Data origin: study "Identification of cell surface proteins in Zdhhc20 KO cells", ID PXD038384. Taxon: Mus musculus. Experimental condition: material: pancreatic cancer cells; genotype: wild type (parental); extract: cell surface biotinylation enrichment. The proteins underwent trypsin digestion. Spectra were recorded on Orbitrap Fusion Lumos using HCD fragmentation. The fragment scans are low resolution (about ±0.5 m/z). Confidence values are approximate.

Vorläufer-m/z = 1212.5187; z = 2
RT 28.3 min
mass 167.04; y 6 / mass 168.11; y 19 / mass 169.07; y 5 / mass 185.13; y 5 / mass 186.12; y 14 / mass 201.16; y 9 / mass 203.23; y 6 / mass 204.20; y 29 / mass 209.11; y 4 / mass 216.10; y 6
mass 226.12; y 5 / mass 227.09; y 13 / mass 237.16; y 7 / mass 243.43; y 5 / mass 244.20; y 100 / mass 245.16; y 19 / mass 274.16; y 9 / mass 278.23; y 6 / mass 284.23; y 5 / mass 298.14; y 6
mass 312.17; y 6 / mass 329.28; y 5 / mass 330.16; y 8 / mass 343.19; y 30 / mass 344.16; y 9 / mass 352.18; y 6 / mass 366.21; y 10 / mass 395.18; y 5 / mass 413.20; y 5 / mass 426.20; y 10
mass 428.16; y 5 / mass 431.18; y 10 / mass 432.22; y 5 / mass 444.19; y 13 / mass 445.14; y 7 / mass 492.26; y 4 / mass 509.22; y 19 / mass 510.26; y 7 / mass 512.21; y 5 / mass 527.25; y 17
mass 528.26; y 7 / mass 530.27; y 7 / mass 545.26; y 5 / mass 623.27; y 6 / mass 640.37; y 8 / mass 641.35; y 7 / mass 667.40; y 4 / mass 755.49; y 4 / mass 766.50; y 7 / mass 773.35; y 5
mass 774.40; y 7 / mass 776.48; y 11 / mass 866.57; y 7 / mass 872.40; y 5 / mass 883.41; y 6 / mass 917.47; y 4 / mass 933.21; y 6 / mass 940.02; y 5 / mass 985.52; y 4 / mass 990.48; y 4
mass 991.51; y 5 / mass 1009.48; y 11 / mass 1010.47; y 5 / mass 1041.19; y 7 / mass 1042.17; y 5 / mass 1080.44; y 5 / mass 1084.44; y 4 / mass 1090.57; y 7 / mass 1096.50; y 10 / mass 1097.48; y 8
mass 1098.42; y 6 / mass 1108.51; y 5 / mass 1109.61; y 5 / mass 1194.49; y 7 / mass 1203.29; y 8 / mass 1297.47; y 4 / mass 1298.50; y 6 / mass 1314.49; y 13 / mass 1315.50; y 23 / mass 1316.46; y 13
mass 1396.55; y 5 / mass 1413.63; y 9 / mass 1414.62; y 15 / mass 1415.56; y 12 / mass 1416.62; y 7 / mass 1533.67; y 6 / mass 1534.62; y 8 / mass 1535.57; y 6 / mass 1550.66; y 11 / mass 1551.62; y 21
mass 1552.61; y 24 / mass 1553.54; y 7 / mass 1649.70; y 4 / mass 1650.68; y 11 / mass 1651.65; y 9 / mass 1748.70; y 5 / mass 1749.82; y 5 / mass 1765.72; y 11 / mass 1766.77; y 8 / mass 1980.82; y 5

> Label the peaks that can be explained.
b2	244.20
b3	343.19
y14	1552.61
b5-18	527.25
b2-17	227.09
b4	444.19
y12	1316.46
y13	1415.56
b9	1009.48
b4-18	426.20
y15	1651.65
p-18^2+	1203.29
b6-18	640.37
y14-18	1534.62
b11-17	1194.49
y14 13C	1553.54
b10-18	1090.57
y13 13C	1416.62
y2	278.23
y10	1098.42
a2	216.10
y12-18	1298.50
b9 13C	1010.47
b5	545.26
b9-18	991.51
y10-18	1080.44
y18	1980.82
b8	872.40
b10	1108.51
b7	773.35
y16-18	1748.70
b2-18	226.12
y16-18 13C	1749.82
b7-18	755.49

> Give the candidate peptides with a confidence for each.
DQVTTLDVHVCDCEGTVNNCMK
Confidence in the match: 0.99